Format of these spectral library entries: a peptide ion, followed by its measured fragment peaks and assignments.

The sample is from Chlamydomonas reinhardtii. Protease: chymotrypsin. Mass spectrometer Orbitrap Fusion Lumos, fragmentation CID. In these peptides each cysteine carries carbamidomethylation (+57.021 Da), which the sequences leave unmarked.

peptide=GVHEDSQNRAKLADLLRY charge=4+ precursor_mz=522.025
[188.07,7];[205.10,8];[298.18,10];[299.18,10];[337.19,6];[355.20,6];[356.20,11];[414.27,15];[451.26,8] [y3];[469.58,5] [b13+++];
[481.26,9];[481.51,10];[483.00,100] [y16++++];[483.25,99] [y16++++ isotope];[503.69,7];[505.22,5];[507.92,9] [b14+++];[508.25,5];[511.72,5];[511.96,11];
[512.74,5];[513.27,27];[513.52,29];[513.73,5];[516.63,27] [y13+++];[538.23,11] [b5];[554.97,7] [y14+++];[564.35,13] [y4];[592.31,7];[597.98,29] [y15+++];
[600.02,5];[611.80,8] [b11++];[629.04,6];[630.29,19];[643.67,41] [y16+++];[675.36,8];[679.38,13] [y5];[750.41,6] [y6];[826.38,6];[839.46,37]
Confidence: confident